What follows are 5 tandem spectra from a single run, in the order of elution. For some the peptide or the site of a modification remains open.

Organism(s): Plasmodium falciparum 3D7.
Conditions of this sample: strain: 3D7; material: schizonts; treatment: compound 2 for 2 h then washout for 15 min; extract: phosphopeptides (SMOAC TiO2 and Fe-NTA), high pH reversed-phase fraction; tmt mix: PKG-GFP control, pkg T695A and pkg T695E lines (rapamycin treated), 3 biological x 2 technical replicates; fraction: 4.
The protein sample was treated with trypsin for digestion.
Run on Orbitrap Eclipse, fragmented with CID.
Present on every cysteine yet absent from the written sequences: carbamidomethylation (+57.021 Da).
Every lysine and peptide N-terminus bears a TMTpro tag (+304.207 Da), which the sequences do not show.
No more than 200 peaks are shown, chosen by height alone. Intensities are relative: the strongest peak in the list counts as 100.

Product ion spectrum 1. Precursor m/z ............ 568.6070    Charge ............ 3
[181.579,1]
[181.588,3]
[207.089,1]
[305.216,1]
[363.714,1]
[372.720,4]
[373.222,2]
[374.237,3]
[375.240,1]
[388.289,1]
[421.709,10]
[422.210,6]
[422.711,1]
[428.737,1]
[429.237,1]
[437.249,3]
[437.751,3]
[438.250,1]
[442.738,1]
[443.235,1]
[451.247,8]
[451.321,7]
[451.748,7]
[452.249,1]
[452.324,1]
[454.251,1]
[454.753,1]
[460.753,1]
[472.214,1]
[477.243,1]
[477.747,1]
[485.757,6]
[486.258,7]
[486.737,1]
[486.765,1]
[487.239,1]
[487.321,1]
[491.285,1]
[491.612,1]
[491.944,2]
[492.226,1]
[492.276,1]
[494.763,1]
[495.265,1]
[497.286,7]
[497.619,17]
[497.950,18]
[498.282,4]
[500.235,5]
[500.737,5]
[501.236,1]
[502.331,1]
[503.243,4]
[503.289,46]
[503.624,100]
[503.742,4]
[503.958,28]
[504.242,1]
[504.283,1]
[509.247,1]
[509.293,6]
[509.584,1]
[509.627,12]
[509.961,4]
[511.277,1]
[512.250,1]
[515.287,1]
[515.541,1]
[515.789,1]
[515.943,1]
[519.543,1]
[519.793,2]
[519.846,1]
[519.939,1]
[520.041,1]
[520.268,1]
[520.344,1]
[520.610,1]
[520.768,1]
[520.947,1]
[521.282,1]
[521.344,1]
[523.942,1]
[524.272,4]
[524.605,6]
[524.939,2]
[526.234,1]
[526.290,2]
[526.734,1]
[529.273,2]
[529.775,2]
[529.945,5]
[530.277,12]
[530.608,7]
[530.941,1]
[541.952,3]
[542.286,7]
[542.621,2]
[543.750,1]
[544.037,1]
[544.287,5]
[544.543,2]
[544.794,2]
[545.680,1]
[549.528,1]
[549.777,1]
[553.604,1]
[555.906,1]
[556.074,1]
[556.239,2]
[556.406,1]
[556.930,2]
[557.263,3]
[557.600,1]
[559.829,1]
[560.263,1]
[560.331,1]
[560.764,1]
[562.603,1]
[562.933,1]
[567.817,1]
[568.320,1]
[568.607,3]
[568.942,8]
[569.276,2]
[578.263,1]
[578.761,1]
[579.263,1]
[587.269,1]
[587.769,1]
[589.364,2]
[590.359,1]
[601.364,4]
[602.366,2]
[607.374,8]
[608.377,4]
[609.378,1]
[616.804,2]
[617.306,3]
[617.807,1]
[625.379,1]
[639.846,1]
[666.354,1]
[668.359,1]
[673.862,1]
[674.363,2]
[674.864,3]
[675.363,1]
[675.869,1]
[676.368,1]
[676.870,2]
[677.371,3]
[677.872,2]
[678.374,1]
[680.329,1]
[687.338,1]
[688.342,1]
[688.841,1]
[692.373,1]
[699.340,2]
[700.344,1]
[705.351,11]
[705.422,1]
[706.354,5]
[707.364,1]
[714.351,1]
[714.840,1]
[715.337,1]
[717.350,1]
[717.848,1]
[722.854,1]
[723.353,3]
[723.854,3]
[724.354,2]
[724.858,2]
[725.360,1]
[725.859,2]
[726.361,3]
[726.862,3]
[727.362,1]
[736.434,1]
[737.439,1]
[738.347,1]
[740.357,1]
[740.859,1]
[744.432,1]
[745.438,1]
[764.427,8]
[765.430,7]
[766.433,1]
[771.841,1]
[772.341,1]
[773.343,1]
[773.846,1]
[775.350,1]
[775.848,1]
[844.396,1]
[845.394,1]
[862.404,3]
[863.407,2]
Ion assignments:
* 451.321 = y1 +K
* 705.351 = y3 +SS[Phospho]
* 421.709 = y4^2 +H
* 503.243 = y5^2 +Y
* 560.263 = y6^2 +N
* 616.804 = y7^2 +L
* 472.214 = b1 +S[Phospho]
* 699.340 = b3 +LN
* 862.404 = b4 +Y
* 500.235 = b5^2 +H
* 543.750 = b6^2 +S
* 520.344 = y2-H3PO4
* 607.374 = y3-H3PO4
* 687.338 = y3-H2O
* 744.432 = y4-H3PO4
* 372.720 = y4-H3PO4^2
* 454.251 = y5-H3PO4^2
* 511.277 = y6-H3PO4^2
* 487.321 = b2-H3PO4
* 601.364 = b3-H3PO4
* 764.427 = b4-H3PO4
* 844.396 = b4-H2O
* 451.247 = b5-H3PO4^2
* 494.763 = b6-H3PO4^2
* 578.263 = b7-H3PO4^2
* 562.603 = parent-H2O^3
* 568.607 = parent^3
* 305.216 = whole tag
* 373.222 = y4-H3PO4^2 13C
* 422.210 = y4^2 13C
* 422.711 = y4^2 13C2
* 451.748 = b5-H3PO4^2 13C
* 452.249 = b5-H3PO4^2 13C2
* 452.324 = y1 13C
* 454.753 = y5-H3PO4^2 13C
* 495.265 = b6-H3PO4^2 13C
* 500.737 = b5^2 13C
* 501.236 = b5^2 13C2
* 503.742 = y5^2 13C
* 504.242 = y5^2 13C2
* 560.764 = y6^2 13C
* 562.933 = parent-H2O^3 13C
* 578.761 = b7-H3PO4^2 13C
* 579.263 = b7-H3PO4^2 13C2
* 602.366 = b3-H3PO4 13C
* 608.377 = y3-H3PO4 13C
* 609.378 = y3-H3PO4 13C2
* 617.306 = y7^2 13C
* 617.807 = y7^2 13C2
* 688.342 = y3-H2O 13C
* 700.344 = b3 13C
* 706.354 = y3 13C
* 745.438 = y4-H3PO4 13C
* 765.430 = b4-H3PO4 13C
* 766.433 = b4-H3PO4 13C2
* 845.394 = b4-H2O 13C
* 863.407 = b4 13C
Match: S[Phospho]LNYHSS[Phospho]K, probability 0.65 / S[Phospho]LNYHS[Phospho]SK, probability 0.35
The doubt is over which residue is modified.
Measured neutral mass: 1702.799 Da

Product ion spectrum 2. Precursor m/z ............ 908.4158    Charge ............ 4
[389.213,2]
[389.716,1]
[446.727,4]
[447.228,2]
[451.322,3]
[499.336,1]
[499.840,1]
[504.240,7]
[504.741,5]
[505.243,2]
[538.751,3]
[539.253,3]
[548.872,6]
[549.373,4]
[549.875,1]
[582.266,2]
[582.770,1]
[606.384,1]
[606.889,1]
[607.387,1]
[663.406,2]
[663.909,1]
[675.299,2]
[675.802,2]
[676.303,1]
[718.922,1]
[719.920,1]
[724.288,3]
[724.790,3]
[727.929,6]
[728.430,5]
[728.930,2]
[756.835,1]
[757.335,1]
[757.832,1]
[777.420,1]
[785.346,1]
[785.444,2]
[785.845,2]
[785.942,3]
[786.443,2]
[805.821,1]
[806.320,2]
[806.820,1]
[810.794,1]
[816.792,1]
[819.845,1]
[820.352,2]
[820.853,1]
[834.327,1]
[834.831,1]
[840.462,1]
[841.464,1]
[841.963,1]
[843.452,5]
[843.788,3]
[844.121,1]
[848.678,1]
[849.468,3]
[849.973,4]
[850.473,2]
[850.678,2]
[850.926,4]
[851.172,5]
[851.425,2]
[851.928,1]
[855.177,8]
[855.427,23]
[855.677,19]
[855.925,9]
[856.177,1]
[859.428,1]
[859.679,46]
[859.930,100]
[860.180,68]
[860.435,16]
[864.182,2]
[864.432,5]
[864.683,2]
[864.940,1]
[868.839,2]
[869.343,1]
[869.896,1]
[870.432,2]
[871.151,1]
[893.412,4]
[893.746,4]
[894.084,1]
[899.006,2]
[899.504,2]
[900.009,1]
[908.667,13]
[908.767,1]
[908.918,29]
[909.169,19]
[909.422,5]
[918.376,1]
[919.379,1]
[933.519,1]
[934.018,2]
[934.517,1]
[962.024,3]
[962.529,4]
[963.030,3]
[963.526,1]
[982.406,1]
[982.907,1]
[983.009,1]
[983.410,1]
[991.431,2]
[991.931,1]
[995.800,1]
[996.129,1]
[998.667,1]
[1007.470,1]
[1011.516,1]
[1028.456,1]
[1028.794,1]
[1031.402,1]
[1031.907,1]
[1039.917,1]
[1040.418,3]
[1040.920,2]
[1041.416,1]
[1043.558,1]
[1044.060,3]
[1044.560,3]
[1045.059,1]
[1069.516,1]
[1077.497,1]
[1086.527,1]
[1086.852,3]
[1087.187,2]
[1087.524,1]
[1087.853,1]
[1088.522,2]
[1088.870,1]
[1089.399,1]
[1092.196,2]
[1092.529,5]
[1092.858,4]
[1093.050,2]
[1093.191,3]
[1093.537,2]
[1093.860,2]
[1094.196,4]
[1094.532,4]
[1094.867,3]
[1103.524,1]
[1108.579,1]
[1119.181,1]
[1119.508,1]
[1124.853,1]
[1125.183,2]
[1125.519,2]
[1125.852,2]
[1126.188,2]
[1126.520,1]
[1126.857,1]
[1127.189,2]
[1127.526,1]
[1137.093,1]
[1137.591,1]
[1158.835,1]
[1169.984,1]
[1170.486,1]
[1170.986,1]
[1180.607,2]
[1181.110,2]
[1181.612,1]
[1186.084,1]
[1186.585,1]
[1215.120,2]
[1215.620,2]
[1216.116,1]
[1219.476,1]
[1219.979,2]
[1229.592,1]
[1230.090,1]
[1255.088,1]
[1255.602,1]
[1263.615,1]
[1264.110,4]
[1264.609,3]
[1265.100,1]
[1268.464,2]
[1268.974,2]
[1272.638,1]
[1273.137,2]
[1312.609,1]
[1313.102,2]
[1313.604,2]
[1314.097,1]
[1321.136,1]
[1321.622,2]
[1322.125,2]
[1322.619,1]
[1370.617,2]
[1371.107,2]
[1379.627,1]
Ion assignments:
* 451.322 = y1 +K
* 499.336 = y3^2 +NK
* 548.872 = y4^2 +V
* 606.384 = y5^2 +D
* 663.406 = y6^2 +N
* 727.929 = y7^2 +E
* 785.444 = y8^2 +D
* 849.468 = y9^2 +Q
* 899.006 = y10^2 +V
* 777.420 = b4
* 389.213 = b4^2
* 446.727 = b5^2 +D
* 1007.470 = b6 +D
* 504.240 = b6^2
* 724.288 = b10^2
* 805.821 = b11^2 +Y
* 834.327 = b12^2 +G
* 1031.402 = b15^2 +S[Phospho]VQ
* 718.922 = y7-H2O^2
* 840.462 = y9-H2O^2
* 933.519 = y11-H3PO4^2
* 962.024 = y12-H3PO4^2
* 1043.558 = y13-H3PO4^2
* 1263.615 = y17-H3PO4^2
* 538.751 = b7-H3PO4^2
* 582.266 = b8-H3PO4^2
* 675.299 = b10-H3PO4^2
* 756.835 = b11-H3PO4^2
* 785.346 = b12-H3PO4^2
* 868.839 = b13-H3PO4^2
* 918.376 = b14-H3PO4^2
* 982.406 = b15-H3PO4^2
* 1039.917 = b16-H3PO4^2
* 389.716 = b4^2 13C
* 447.228 = b5^2 13C
* 499.840 = y3^2 13C
* 504.741 = b6^2 13C
* 505.243 = b6^2 13C2
* 539.253 = b7-H3PO4^2 13C
* 549.373 = y4^2 13C
* 549.875 = y4^2 13C2
* 582.770 = b8-H3PO4^2 13C
* 606.889 = y5^2 13C
* 607.387 = y5^2 13C2
* 663.909 = y6^2 13C
* 675.802 = b10-H3PO4^2 13C
* 676.303 = b10-H3PO4^2 13C2
* 724.790 = b10^2 13C
* 728.430 = y7^2 13C
* 728.930 = y7^2 13C2
* 757.335 = b11-H3PO4^2 13C
* 757.832 = b11-H3PO4^2 13C2
* 785.942 = y8^2 13C
* 786.443 = y8^2 13C2
* 806.320 = b11^2 13C
* 806.820 = b11^2 13C2
* 834.831 = b12^2 13C
* 849.973 = y9^2 13C
* 850.473 = y9^2 13C2
* 869.343 = b13-H3PO4^2 13C
* 899.504 = y10^2 13C
* 900.009 = y10^2 13C2
* 934.018 = y11-H3PO4^2 13C
* 934.517 = y11-H3PO4^2 13C2
* 962.529 = y12-H3PO4^2 13C
* 963.030 = y12-H3PO4^2 13C2
* 963.526 = y12-H3PO4^2 13C3
* 982.907 = b15-H3PO4^2 13C
* 983.410 = b15-H3PO4^2 13C2
* 1031.907 = b15^2 13C
* 1040.418 = b16-H3PO4^2 13C
* 1040.920 = b16-H3PO4^2 13C2
* 1041.416 = b16-H3PO4^2 13C3
* 1044.060 = y13-H3PO4^2 13C
* 1044.560 = y13-H3PO4^2 13C2
* 1045.059 = y13-H3PO4^2 13C3
Match: SRNDDDS[Phospho]SGEYGS[Phospho]VQDENDVNKK, probability 0.80 / SRNDDDSS[Phospho]GEYGS[Phospho]VQDENDVNKK, probability 0.15
The doubt is over which residue is modified.
Measured neutral mass: 3629.634 Da

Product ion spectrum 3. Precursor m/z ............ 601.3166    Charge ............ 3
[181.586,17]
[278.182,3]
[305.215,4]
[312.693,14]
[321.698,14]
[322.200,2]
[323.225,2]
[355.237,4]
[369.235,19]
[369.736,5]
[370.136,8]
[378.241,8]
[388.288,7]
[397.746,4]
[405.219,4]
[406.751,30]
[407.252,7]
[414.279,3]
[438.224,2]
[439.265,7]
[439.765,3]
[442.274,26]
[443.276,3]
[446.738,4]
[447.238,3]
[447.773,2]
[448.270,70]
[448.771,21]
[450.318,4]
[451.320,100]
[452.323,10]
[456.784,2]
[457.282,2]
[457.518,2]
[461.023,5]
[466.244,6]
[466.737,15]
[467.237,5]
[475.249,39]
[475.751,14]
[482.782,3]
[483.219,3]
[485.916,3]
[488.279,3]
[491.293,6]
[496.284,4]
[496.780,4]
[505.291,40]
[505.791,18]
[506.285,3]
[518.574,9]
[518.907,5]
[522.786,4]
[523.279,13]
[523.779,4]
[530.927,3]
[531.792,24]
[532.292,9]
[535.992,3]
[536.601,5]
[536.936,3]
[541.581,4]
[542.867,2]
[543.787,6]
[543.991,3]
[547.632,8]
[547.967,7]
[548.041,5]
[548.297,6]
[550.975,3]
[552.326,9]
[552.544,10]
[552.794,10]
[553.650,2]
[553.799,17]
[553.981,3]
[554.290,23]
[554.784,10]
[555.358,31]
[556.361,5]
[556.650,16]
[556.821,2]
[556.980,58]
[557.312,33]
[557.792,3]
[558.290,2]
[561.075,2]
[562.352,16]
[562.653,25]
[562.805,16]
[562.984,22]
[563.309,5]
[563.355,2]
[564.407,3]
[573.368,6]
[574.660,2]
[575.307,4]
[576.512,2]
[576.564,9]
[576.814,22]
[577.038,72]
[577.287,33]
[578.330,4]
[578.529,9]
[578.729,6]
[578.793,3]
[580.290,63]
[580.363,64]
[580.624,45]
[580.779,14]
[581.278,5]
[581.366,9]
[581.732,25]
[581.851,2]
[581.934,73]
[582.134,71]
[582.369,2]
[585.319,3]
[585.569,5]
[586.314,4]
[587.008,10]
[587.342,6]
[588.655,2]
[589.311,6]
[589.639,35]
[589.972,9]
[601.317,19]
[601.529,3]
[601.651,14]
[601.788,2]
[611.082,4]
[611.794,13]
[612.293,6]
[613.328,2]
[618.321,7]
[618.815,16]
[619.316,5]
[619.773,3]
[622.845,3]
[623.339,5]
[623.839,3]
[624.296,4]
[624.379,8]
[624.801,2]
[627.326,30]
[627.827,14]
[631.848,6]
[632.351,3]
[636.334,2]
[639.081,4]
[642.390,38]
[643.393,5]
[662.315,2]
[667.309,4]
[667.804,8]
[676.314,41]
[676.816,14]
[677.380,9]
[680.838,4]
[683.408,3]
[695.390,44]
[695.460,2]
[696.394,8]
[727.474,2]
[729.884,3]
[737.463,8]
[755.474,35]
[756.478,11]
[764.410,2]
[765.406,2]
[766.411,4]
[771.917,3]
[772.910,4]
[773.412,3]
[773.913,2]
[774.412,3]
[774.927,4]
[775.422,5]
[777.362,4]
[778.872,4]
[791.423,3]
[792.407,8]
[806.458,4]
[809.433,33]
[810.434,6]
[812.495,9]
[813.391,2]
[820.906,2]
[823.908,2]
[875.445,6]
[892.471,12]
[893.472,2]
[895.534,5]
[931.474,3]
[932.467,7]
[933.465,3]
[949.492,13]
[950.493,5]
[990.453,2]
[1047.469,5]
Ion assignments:
* 451.320 = y1 +K
* 580.363 = y2 +E
* 695.390 = y3 +D
* 809.433 = y4 +N
* 405.219 = y4^2
* 990.453 = y5 +T[Phospho]
* 1047.469 = y6 +G
* 580.779 = y7^2 +L
* 624.296 = y8^2 +S
* 680.838 = y9^2 +L
* 442.274 = b1 +H
* 555.358 = b2 +L
* 278.182 = b2^2
* 642.390 = b3 +S
* 321.698 = b3^2
* 755.474 = b4 +L
* 378.241 = b4^2
* 812.495 = b5 +G
* 406.751 = b5^2
* 611.794 = b8^2 +T[Phospho]ND
* 676.314 = b9^2 +E
* 562.352 = y2-H2O
* 677.380 = y3-H2O
* 791.423 = y4-H2O
* 792.407 = y4-NH3
* 892.471 = y5-H3PO4
* 446.738 = y5-H3PO4^2
* 949.492 = y6-H3PO4
* 475.249 = y6-H3PO4^2
* 531.792 = y7-H3PO4^2
* 575.307 = y8-H3PO4^2
* 631.848 = y9-H3PO4^2
* 624.379 = b3-H2O
* 312.693 = b3-H2O^2
* 737.463 = b4-H2O
* 369.235 = b4-H2O^2
* 397.746 = b5-H2O^2
* 895.534 = b6-H3PO4
* 448.270 = b6-H3PO4^2
* 505.291 = b7-H3PO4^2
* 562.805 = b8-H3PO4^2
* 627.326 = b9-H3PO4^2
* 667.309 = b9-H2O^2
* 667.804 = b9-NH3^2
* 414.279 = a1
* 727.474 = a4
* 601.317 = parent^3
* 305.215 = whole tag
* 322.200 = b3^2 13C
* 369.736 = b4-H2O^2 13C
* 407.252 = b5^2 13C
* 443.276 = b1 13C
* 447.238 = y5-H3PO4^2 13C
* 448.771 = b6-H3PO4^2 13C
* 452.323 = y1 13C
* 475.751 = y6-H3PO4^2 13C
* 505.791 = b7-H3PO4^2 13C
* 532.292 = y7-H3PO4^2 13C
* 556.361 = b2 13C
* 563.309 = b8-H3PO4^2 13C
* 581.278 = y7^2 13C
* 601.651 = parent^3 13C
* 612.293 = b8^2 13C
* 624.801 = y8^2 13C
* 627.827 = b9-H3PO4^2 13C
* 632.351 = y9-H3PO4^2 13C
* 643.393 = b3 13C
* 676.816 = b9^2 13C
* 696.394 = y3 13C
* 756.478 = b4 13C
* 810.434 = y4 13C
* 893.472 = y5-H3PO4 13C
* 950.493 = y6-H3PO4 13C
Match: HLSLGT[Phospho]NDEK, probability 0.99
Modified residues: phosphorylation on T6; Mass error: +0.6 ppm; Measured neutral mass: 1800.928 Da

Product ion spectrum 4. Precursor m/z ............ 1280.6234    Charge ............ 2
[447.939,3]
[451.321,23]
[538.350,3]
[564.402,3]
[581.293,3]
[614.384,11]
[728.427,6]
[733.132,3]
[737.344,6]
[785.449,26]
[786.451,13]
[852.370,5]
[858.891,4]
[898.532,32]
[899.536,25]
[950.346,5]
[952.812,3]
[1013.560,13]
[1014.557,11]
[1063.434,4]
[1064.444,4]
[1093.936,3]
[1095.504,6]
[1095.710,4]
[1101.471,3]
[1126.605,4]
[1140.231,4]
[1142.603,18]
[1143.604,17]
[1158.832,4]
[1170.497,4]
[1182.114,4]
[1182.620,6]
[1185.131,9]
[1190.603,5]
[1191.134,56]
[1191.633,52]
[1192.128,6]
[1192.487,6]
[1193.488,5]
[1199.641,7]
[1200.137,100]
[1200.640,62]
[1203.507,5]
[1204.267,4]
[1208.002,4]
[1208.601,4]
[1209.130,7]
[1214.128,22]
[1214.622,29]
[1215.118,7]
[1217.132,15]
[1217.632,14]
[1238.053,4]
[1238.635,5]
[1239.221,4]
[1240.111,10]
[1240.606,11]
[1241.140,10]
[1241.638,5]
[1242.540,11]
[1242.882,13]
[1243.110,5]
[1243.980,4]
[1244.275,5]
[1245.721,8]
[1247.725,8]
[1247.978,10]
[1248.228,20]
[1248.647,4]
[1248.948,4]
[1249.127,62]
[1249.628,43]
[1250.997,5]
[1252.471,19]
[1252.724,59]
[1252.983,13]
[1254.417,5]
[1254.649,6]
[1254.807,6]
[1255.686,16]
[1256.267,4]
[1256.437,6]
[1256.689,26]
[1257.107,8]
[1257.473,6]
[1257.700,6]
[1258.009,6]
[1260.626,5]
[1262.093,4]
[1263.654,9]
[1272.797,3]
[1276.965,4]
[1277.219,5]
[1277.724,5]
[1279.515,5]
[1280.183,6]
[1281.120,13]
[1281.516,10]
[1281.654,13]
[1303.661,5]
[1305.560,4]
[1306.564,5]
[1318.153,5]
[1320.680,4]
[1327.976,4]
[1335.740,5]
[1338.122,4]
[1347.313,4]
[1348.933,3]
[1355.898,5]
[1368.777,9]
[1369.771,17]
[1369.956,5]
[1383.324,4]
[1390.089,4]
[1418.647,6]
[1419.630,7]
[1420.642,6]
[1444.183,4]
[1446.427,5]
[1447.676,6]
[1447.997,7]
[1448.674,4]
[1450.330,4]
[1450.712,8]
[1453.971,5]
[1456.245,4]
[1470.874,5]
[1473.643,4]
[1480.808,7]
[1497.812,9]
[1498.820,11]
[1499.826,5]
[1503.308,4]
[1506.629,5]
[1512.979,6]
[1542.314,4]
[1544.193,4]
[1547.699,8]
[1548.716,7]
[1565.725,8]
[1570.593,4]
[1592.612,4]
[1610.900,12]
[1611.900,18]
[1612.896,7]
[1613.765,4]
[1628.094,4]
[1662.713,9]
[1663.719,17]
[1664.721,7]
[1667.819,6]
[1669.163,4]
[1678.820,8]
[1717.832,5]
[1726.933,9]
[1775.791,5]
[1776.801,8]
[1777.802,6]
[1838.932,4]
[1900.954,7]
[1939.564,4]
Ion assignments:
* 451.321 = y1 +K
* 614.384 = y2 +Y
* 728.427 = y3 +N
* 785.449 = y4 +G
* 898.532 = y5 +I
* 1013.560 = y6 +D
* 1142.603 = y7 +E
* 1255.686 = y8 +I
* 1368.777 = y9 +I
* 1497.812 = y10 +E
* 1610.900 = y11 +I
* 581.293 = b2 +EM[Oxidation]
* 950.346 = b5 +SS[Phospho]D
* 1063.434 = b6 +I
* 1192.487 = b7 +E
* 1305.560 = b8 +I
* 1418.647 = b9 +I
* 1547.699 = b10 +E
* 1662.713 = b11 +D
* 1775.791 = b12 +I
* 737.344 = b4-H3PO4
* 852.370 = b5-H3PO4
* 1320.680 = b9-H3PO4
* 786.451 = y4 13C
* 899.536 = y5 13C
* 1014.557 = y6 13C
* 1064.444 = b6 13C
* 1143.604 = y7 13C
* 1193.488 = b7 13C
* 1306.564 = b8 13C
* 1498.820 = y10 13C
* 1499.826 = y10 13C2
* 1611.900 = y11 13C
* 1612.896 = y11 13C2
* 1663.719 = b11 13C
* 1664.721 = b11 13C2
* 1776.801 = b12 13C
* 1777.802 = b12 13C2
Match: EM[Oxidation]SS[Phospho]DIEIIEDIGNYK, probability 0.55 / EM[Oxidation]S[Phospho]SDIEIIEDIGNYK, probability 0.45
The doubt is over which residue is modified.
Measured neutral mass: 2559.232 Da

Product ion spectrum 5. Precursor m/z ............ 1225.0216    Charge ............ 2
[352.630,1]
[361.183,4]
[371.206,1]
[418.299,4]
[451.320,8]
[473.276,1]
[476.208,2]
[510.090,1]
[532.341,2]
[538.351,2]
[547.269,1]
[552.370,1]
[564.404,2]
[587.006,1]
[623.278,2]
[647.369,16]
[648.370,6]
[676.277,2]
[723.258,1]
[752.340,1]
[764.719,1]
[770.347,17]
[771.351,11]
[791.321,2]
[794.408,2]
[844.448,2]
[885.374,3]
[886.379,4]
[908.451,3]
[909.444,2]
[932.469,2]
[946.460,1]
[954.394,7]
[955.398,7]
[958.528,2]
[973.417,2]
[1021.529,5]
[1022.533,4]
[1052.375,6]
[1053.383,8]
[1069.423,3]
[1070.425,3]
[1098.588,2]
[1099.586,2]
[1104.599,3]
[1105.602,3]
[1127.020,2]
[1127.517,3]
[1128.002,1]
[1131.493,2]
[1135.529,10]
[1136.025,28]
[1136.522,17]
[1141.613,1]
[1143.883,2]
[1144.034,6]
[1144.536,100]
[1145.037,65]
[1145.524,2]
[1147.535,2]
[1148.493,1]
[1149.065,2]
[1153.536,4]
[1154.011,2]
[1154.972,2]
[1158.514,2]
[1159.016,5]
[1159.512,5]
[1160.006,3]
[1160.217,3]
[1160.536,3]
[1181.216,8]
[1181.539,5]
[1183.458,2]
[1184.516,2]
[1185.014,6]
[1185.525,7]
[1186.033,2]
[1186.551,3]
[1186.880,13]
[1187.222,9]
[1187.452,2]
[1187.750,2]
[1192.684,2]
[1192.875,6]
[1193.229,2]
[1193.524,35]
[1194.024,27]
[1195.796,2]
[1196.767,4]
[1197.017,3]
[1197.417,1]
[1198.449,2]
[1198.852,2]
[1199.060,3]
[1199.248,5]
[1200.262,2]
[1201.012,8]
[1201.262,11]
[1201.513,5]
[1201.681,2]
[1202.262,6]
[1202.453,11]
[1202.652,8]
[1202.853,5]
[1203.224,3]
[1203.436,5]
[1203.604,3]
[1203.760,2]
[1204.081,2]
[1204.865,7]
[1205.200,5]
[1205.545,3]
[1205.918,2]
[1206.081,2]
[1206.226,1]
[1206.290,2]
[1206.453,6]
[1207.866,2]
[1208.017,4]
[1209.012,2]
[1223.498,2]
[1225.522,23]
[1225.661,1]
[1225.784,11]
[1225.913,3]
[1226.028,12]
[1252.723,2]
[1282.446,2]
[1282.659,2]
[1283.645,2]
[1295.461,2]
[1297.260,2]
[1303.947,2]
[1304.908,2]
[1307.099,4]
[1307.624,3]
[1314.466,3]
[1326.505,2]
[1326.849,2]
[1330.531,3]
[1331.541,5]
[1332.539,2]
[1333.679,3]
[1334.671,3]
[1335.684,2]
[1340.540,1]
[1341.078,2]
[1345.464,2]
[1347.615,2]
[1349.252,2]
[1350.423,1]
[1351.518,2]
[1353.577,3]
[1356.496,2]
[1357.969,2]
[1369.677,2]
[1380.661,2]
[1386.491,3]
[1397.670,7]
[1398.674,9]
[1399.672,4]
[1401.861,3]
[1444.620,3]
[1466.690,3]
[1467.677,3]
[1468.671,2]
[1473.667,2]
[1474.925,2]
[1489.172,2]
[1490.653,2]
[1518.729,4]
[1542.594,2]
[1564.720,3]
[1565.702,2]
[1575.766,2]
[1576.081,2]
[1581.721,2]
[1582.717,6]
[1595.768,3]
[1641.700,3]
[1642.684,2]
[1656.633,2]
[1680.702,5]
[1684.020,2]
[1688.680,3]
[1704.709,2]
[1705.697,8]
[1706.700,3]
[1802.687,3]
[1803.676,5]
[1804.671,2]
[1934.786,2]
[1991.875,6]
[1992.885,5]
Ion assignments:
* 361.183 = y3 +EGR
* 476.208 = y4 +D
* 623.278 = y5 +F
* 770.347 = y6 +F
* 885.374 = y7 +D
* 1052.375 = y8 +S[Phospho]
* 1802.687 = y14
* 418.299 = b1 +I
* 532.341 = b2 +N
* 647.369 = b3 +D
* 794.408 = b4 +M[Oxidation]
* 908.451 = b5 +N
* 1021.529 = b6 +L
* 1397.670 = b9 +FND
* 752.340 = y6-H2O
* 954.394 = y8-H3PO4
* 1069.423 = y9-H3PO4
* 1183.458 = y10-H3PO4
* 1330.531 = y11-H3PO4
* 1704.709 = y14-H3PO4
* 844.448 = b5-CH4SO
* 1104.599 = b7-CH4SO
* 1333.679 = b9-CH4SO
* 1466.690 = b10-H3PO4
* 1581.721 = b11-H3PO4
* 1369.677 = a9
* 648.370 = b3 13C
* 771.351 = y6 13C
* 955.398 = y8-H3PO4 13C
* 1022.533 = b6 13C
* 1053.383 = y8 13C
* 1070.425 = y9-H3PO4 13C
* 1105.602 = b7-CH4SO 13C
* 1331.541 = y11-H3PO4 13C
* 1332.539 = y11-H3PO4 13C2
* 1334.671 = b9-CH4SO 13C
* 1335.684 = b9-CH4SO 13C2
* 1398.674 = b9 13C
* 1399.672 = b9 13C2
* 1803.676 = y14 13C
* 1804.671 = y14 13C2
Match: INDM[Oxidation]NLFNDS[Phospho]DFFDEGR, probability 0.99
Modified residues: oxidation on M4 and phosphorylation on S10; Mass error: +0.9 ppm; Measured neutral mass: 2448.029 Da